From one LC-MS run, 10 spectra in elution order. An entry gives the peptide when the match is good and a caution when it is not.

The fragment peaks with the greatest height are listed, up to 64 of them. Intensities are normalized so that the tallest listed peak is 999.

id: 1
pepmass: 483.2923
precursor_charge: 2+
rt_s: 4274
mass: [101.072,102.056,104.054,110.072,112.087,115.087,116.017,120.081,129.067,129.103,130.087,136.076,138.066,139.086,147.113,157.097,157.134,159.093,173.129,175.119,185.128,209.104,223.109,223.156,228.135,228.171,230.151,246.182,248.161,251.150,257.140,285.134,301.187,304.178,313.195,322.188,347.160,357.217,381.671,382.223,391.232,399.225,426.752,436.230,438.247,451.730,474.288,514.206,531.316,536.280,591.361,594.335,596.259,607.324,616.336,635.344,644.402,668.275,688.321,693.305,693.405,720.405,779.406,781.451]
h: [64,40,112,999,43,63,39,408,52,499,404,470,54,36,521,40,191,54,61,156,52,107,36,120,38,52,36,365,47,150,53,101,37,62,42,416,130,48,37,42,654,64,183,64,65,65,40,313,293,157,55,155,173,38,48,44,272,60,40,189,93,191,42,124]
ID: LAHLGVQ[Deamidated]VK - firm, 99%
Protein match: Dolichyl-diphosphooligosaccharide--protein glycosyltransferase subunit 1 (RPN1, P04843)
Matched peaks: 110.072 = imm. H | 391.232 = y7++ | 147.113 = y1 | 129.103 = y1-H2O | 322.188 = b3 | 130.087 = y1-NH3 | 246.182 = y2 | 531.316 = y5 | 644.402 = y6 | 157.134 = a2 | 720.405 = b7 | 426.752 = y8++ | 251.150 = internal HL | 781.451 = y7 | 223.156 = internal HL-CO | 209.104 = internal AH | 399.225 = internal LGVQ[Deamidated] | 304.178 = b3-H2O | 591.361 = b6 | 228.171 = y2-H2O | 185.128 = b2 | 474.288 = y4 | 157.097 = internal GV
Likely also present: AGTNM[Oxidation]MMVGVHGPK [z=3] - 129.067 = b2 | 301.187 = y3 | 438.247 = y4 | 594.335 = y6 | 693.405 = y7

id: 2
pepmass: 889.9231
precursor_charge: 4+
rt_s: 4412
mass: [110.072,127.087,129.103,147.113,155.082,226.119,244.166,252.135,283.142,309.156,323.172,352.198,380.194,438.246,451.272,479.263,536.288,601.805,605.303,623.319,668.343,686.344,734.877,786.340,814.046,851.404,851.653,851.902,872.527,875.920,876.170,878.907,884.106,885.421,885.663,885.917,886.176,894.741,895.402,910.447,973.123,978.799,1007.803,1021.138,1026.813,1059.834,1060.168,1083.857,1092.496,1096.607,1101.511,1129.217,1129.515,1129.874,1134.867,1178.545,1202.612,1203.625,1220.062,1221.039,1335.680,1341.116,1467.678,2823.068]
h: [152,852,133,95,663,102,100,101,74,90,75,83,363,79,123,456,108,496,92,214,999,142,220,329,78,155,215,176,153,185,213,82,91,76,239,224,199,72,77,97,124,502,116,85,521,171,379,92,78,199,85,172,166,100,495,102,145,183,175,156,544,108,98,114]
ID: GPPGAVGSPGVNGAPGEAGRDGNPGNDGPPGRDGQPGHK - good, 90%
Protein match: Collagen alpha-2(I) chain (COL1A2, P08123)
Matched peaks: 127.087 = a2 | 155.082 = b2 | 1026.813 = y33+++ | 978.799 = b33+++ | 601.805 = y12++ | 1134.867 = y37+++ | 479.263 = b6 | 1060.168 = y34+++ iso1 | 380.194 = b5 | 885.663 = precursor-NH3++++ | 885.917 = precursor-NH3++++ iso1 | 851.653 = y37++++ iso1 | 623.319 = b8 | 1203.625 = y12 iso1 | 851.902 = y37++++ iso2 | 1220.062 = y25++ | 1059.834 = y34+++ | 851.404 = y37++++ | 110.072 = imm. H | 1202.612 = y12 | 129.103 = y1-H2O | 1007.803 = y32+++ | 1341.116 = y28++ | 536.288 = b7 | 226.119 = internal QP | 252.135 = b3 | 1467.678 = b33++ | 147.113 = y1 | 605.303 = b8-H2O | 309.156 = b4 | 352.198 = a5 | 878.907 = y18++ | 438.246 = y4 | 885.421 = precursor-H2O++++ | 323.172 = internal PPGA | 283.142 = internal GQP

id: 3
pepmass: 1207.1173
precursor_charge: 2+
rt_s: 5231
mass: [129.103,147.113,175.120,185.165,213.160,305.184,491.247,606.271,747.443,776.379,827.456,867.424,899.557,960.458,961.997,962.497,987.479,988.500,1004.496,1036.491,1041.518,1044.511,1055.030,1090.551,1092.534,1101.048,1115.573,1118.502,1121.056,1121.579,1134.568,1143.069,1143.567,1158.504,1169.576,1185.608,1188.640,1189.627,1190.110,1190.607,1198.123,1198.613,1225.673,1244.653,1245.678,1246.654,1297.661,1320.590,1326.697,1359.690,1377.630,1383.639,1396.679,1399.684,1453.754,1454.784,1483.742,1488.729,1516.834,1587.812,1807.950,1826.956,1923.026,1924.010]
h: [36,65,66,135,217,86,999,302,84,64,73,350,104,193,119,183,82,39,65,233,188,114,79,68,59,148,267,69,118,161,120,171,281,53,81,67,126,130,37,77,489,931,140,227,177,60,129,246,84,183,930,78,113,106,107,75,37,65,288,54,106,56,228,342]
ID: LVINSGNGAVEDRKPSGLN[Deamidated]GEASK - firm, 99%
Protein match: CD44 antigen (CD44, P16070)
Matched peaks: 491.247 = y5 | 1198.613 = precursor-NH3++ | 1198.123 = precursor-H2O++ | 606.271 = y6 | 1923.026 = b19 | 1244.653 = y12 | 213.160 = b2 | 960.458 = y10 | 962.497 = b19++ iso1 | 1359.690 = y13 | 1101.048 = y22++ | 185.165 = a2 | 961.997 = b19++ | 1044.511 = y21++ | 1453.754 = b14 | 1807.950 = b18 | 305.184 = y3 | 987.479 = y20++ | 1169.576 = b12 | 1055.030 = b21++ | 1090.551 = b22++ | 1488.729 = y14 | 147.113 = y1 | 776.379 = y8 | 1092.534 = y22-NH3++ | 1587.812 = y15 | 129.103 = y1-H2O

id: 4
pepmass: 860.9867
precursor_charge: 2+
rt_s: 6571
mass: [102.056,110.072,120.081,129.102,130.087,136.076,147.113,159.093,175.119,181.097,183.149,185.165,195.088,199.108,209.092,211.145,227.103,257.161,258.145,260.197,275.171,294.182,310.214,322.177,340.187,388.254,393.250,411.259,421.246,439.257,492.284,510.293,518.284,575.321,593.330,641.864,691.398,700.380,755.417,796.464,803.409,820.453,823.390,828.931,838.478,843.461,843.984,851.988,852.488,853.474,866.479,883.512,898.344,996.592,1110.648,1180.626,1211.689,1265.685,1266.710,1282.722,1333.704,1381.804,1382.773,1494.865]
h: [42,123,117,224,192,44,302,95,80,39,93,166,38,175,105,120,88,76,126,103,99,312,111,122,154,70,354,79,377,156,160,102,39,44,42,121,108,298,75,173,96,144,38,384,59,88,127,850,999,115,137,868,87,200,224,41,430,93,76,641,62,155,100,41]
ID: EPLVATNLPGRGQLQK - firm, 99%
Protein match: Lamina-associated polypeptide 2, isoform alpha (TMPO, P42166)
Matched peaks: 852.488 = precursor-NH3++ | 883.512 = y8 | 851.988 = precursor-H2O++ | 1282.722 = y12 | 1211.689 = y11 | 421.246 = b4-H2O | 147.113 = y1 | 129.102 = y1-H2O | 1110.648 = y10 | 996.592 = y9 | 130.087 = y1-NH3 | 199.108 = a2 | 796.464 = y15++ | 492.284 = b5-H2O | 439.257 = b4 | 1381.804 = y13 | 340.187 = b3 | 820.453 = b8-H2O | 866.479 = y8-NH3 | 258.145 = y2-NH3 | 322.177 = b3-H2O | 641.864 = y12++ | 211.145 = internal PL | 310.214 = internal PLV | 691.398 = y13++ | 209.092 = b2-H2O | 510.293 = b5 | 275.171 = y2 | 183.149 = internal PL-CO | 1265.685 = y12-NH3 | 227.103 = b2 | 411.259 = a4 | 257.161 = y2-H2O | 388.254 = y3 | 1333.704 = b13 | 838.478 = b8 | 593.330 = b6-H2O | 102.056 = a1 | 1494.865 = y14

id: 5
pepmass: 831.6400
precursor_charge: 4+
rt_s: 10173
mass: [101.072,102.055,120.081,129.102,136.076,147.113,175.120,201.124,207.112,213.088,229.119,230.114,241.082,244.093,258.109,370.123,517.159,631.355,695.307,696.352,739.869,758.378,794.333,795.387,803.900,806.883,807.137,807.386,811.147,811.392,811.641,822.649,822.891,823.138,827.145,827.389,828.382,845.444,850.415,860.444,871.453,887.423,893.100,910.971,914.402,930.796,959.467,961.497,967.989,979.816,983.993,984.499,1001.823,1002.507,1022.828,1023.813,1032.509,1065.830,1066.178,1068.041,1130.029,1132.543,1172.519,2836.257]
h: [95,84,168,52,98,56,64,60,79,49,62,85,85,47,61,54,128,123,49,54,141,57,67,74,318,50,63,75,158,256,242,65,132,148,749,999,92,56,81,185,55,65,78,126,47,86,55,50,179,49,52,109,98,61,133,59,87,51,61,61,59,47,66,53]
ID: QEEM[Oxidation]LQREEAENTLQSFRQDVDNASLAR - firm, 99%
Protein match: Vimentin (VIM, P08670)
Matched peaks: 827.389 = precursor-NH3++++ | 827.145 = precursor-H2O++++ | 803.900 = y14++ | 860.444 = y15++ | 967.989 = y17++ | 120.081 = imm. F | 739.869 = y13++ | 1022.828 = y26+++ | 517.159 = b4-NH3 | 910.971 = y16++ | 631.355 = y6 | 101.072 = a1 | 1032.509 = y18++ | 930.796 = y24+++ | 230.114 = a2 | 241.082 = b2-NH3 | 102.055 = imm. E | 850.415 = y22+++ | 893.100 = y23+++ | 795.387 = y14-NH3++ | 794.333 = b13-NH3++ | 175.120 = y1 | 1068.041 = y19++ | 258.109 = b2 | 201.124 = internal SL | 845.444 = y8 | 959.467 = y17-NH3++ | 370.123 = b3-NH3 | 696.352 = y12++ | 1065.830 = y27+++ | 695.307 = b11++ | 979.816 = y25+++ | 914.402 = b7-NH3 | 1132.543 = y20++ | 244.093 = internal EN

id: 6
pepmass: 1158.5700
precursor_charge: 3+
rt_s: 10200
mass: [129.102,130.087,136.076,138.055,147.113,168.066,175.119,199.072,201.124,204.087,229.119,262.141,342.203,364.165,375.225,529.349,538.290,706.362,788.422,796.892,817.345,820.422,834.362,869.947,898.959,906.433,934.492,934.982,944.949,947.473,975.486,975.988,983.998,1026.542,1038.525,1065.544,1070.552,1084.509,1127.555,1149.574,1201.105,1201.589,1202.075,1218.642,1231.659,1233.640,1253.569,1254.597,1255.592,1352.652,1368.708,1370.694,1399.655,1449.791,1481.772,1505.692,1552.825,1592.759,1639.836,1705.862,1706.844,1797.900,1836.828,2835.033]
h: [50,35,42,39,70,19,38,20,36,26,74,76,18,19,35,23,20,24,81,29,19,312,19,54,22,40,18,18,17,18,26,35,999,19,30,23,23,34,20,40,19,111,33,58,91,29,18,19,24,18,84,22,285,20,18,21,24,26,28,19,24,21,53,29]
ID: [Carbamyl]-N[Deamidated]TEFKNTRTNEKVELQELNDRFANYIDK - speculative, 35%; [Carbamyl]-NTEFKNTRTN[Deamidated]EKVELQELNDRFANYIDK - speculative, 20%; [Carbamyl]-NTEFKN[Deamidated]TRTNEKVELQELNDRFANYIDK - speculative, 20%; [Carbamyl]-NTEFKNTRTNEKVELQELNDRFANYIDK selected as M+1 - speculative, 10%
Protein match: Vimentin (VIM, P08670)
Matched peaks (top candidate): 983.998 = y16++ | 1368.708 = y11 | 262.141 = y2 | 229.119 = internal VE | 147.113 = y1 | 869.947 = y14++ | 129.102 = y1-H2O | 136.076 = imm. Y | 201.124 = internal VE-CO | 130.087 = y1-NH3 | 975.988 = y16-NH3++ iso1 | 375.225 = y3 | 975.486 = y16-NH3++ | 538.290 = y4 | 1026.542 = y8 | 342.203 = internal VEL

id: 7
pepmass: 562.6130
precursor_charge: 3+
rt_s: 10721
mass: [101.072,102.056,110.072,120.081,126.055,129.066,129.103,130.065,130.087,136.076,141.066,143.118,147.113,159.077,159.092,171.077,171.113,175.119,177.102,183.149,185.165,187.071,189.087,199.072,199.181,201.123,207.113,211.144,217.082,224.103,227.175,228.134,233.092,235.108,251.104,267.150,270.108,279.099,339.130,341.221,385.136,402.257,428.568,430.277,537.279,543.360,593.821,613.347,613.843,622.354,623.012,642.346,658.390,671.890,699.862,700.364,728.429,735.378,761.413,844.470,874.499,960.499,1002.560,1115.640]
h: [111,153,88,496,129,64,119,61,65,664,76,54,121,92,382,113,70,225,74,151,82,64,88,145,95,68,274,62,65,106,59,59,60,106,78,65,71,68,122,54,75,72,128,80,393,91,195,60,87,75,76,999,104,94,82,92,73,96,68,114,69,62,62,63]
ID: ESADPLGAWLQ[Deamidated]DARR - firm, 99%
Protein match: Plectin (PLEC, Q15149)
Matched peaks: 642.346 = y11++ | 537.279 = y9++ | 159.092 = imm. W | 175.119 = y1 | 593.821 = y10++ | 102.056 = a1 | 199.072 = b2-H2O | 735.378 = y13++ | 700.364 = y12++ iso1 | 189.087 = a2 | 699.862 = y12++ | 385.136 = b4-H2O | 402.257 = y3 | 270.108 = b3-H2O | 217.082 = b2

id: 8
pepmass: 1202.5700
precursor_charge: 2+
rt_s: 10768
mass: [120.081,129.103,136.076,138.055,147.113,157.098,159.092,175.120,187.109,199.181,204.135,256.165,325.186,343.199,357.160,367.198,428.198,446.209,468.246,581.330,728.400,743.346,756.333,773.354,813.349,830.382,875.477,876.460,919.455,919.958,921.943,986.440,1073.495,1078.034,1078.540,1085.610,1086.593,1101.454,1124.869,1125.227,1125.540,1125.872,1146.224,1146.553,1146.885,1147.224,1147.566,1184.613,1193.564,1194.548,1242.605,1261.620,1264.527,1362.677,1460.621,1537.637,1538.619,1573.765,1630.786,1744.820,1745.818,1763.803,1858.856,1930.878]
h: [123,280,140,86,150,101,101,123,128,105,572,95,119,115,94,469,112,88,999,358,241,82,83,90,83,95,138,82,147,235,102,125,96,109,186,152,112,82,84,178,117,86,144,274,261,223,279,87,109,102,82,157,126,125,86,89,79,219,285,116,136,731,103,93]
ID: GVVSMANNGPNTNGSQFFITYGK selected as M+1 - good, 85%
Protein match: Peptidyl-prolyl cis-trans isomerase-like 3 (PPIL3, Q9H2H8)
Matched peaks: 468.246 = y4 | 204.135 = y2 | 367.198 = y3 | 581.330 = y5 | 1630.786 = y15 | 129.103 = a2 | 1147.566 = y10 | 728.400 = y6 | 1573.765 = y14 | 1261.620 = y11 | 147.113 = y1 | 136.076 = imm. Y | 875.477 = y7 | 1745.818 = y16 iso1 | 187.109 = y2-NH3 | 1362.677 = y12 | 120.081 = imm. F | 325.186 = b4-H2O | 1744.820 = y16 | 343.199 = b4 | 1193.564 = precursor-NH3++ | 1858.856 = y17 | 157.098 = b2 | 256.165 = b3 | 830.382 = b9 | 773.354 = b8 | 756.333 = b8-NH3 | 813.349 = b9-NH3

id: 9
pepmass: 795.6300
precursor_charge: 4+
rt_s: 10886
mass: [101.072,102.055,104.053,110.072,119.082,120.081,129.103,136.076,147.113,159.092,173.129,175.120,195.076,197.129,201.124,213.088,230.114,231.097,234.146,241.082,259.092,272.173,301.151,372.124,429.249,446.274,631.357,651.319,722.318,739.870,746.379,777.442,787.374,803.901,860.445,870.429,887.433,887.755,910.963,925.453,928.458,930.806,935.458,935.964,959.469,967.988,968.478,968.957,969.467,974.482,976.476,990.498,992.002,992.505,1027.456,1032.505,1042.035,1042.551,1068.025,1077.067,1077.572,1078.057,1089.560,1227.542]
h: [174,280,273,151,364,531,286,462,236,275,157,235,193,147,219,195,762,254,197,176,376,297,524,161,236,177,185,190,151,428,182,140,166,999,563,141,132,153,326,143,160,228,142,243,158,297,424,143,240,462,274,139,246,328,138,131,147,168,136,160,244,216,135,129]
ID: EEMLQREEAENTLQSFRQDVDNASLAR - firm, 99%
Protein match: Vimentin (VIM, P08670)
Matched peaks: 803.901 = y14++ | 860.445 = y15++ | 120.081 = imm. F | 974.482 = y25+++ | 739.870 = y13++ | 259.092 = b2 | 910.963 = y16++ | 967.988 = y17++ | 102.055 = a1 | 104.053 = imm. M | 231.097 = a2 | 429.249 = y4-NH3 | 175.120 = y1 | 930.806 = y24+++ | 201.124 = internal SL | 631.357 = y6 | 746.379 = y7 | 446.274 = y4 | 241.082 = b2-H2O | 101.072 = imm. Q | 787.374 = b6 | 372.124 = b3-H2O | 959.469 = y17-NH3++ | 173.129 = internal SL-CO | 722.318 = b12-NH3++ | 1027.456 = b8-H2O | 1068.025 = y19++ | 1032.505 = y18++ | 1227.542 = b10-H2O

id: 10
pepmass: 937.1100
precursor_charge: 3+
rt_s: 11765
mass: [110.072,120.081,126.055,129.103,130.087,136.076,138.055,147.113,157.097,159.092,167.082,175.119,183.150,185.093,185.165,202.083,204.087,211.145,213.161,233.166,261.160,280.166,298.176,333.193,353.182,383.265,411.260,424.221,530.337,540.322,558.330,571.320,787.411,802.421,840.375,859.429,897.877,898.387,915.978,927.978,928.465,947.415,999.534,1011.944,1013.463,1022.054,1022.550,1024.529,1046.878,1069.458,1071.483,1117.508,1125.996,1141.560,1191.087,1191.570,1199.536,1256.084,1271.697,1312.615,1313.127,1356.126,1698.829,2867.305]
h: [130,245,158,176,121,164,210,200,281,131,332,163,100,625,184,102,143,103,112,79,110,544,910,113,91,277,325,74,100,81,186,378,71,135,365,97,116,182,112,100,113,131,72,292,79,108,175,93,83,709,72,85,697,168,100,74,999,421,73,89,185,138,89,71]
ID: PSIIFIDEVDSLC[Carbamidomethyl]GSRNENESEAAR selected as M+1 - good, 90%
Protein match: Vacuolar protein sorting-associated protein 4A (VPS4A, Q9UN37)
Matched peaks: 1199.536 = y21++ | 298.176 = b3 | 1069.458 = y19++ | 1125.996 = y20++ | 185.093 = b2 | 280.166 = b3-H2O | 1256.084 = y22++ | 840.375 = y15++ | 167.082 = b2-H2O | 411.260 = b4 | 1011.944 = y18++ | 157.097 = a2 | 383.265 = a4 | 120.081 = imm. F | 558.330 = b5 | 1313.127 = y23++ iso1 | 898.387 = y16++ iso1 | 175.119 = y1 | 1356.126 = y24++ | 947.415 = y17++ | 897.877 = y16++ | 261.160 = internal IF | 530.337 = a5 | 1312.615 = y23++ | 540.322 = b5-H2O | 233.166 = internal IF-CO

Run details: Species of origin: Homo sapiens. Sample details: material: cells; extract: HLA class I bound peptides (immunoprecipitation); fraction: SCX fraction 2. Fragmentation used: HCD.